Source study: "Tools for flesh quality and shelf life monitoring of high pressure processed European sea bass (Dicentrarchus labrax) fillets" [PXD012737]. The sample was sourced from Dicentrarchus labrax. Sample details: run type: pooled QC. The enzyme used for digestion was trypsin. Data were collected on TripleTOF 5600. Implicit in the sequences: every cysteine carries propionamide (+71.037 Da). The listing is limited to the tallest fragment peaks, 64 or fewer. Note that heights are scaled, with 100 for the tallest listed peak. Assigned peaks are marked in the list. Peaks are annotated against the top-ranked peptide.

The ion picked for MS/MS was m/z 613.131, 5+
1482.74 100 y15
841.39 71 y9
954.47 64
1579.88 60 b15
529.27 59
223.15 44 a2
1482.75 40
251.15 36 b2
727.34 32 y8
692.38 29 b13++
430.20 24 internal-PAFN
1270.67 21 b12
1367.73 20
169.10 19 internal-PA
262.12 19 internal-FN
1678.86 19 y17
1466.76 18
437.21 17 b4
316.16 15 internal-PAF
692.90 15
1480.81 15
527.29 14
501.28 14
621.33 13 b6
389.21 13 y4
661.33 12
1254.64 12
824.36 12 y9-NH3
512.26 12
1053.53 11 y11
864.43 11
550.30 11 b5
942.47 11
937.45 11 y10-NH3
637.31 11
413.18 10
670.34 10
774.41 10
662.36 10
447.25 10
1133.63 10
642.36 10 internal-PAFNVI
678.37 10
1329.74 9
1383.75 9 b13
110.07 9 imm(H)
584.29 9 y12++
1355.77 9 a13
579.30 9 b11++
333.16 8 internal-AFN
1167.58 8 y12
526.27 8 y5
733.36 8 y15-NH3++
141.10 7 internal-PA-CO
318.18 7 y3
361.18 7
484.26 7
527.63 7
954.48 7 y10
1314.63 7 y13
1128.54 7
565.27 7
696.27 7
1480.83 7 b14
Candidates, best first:
* HIADLAGHKDVILPVPAFNVINGGSHAGNK, confident
Modified residues: none
Order taken from the database: H1-I2, A3-D4, G7-V11, P16-A17, G23-S25, G28-K30